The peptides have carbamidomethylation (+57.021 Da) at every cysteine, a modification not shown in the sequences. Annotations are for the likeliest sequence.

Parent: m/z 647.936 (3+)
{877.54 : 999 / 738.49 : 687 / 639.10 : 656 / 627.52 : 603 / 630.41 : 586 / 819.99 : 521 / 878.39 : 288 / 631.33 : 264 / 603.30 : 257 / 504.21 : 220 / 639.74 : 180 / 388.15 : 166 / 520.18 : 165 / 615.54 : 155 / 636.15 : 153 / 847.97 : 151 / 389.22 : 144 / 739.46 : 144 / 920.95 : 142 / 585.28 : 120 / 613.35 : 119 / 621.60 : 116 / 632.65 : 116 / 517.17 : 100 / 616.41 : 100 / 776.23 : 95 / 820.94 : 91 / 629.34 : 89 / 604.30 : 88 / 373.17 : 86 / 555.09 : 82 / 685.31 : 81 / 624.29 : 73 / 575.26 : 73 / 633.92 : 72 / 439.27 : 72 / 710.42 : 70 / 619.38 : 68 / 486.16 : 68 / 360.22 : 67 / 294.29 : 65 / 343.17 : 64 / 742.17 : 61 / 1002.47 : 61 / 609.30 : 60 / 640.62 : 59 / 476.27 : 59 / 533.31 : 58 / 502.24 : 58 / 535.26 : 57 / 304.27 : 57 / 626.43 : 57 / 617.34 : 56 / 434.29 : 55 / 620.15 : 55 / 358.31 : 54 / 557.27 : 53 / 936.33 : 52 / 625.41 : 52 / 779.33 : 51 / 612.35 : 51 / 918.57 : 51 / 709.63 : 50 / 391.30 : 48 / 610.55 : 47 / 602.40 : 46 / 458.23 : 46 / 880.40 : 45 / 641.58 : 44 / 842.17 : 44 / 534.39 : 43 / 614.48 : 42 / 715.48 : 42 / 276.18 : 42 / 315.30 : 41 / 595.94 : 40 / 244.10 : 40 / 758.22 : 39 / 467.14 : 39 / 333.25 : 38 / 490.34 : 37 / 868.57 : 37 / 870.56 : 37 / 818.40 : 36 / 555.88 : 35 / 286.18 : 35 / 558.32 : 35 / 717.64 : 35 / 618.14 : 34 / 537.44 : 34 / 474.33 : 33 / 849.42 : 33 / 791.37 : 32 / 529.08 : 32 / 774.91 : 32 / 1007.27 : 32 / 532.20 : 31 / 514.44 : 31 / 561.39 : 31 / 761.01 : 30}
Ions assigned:
y6 715.48
y13++ 738.49
y14++ 819.99
y15++ 877.54
y16++ 920.95
b4 467.14
b6 639.10
Suggested sequence: TSDYGDDDQDDVPSEKR [99%]
Chemical formula: C77H116N22O37 | Share of listed intensity explained: 28% | Neutral mass: 1940.786 Da | Stretches of unproven order: G5-D6, D7-D11, V12-R17

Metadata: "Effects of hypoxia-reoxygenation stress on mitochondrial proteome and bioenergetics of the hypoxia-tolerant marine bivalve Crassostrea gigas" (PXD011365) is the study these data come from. Origin (species): Magallana gigas. Sample details: material: gill mitochondria; extract: phosphoprotein-enriched mitochondrial proteins. Digest: trypsin. MS2 resolution: low (0.5 m/z tolerance).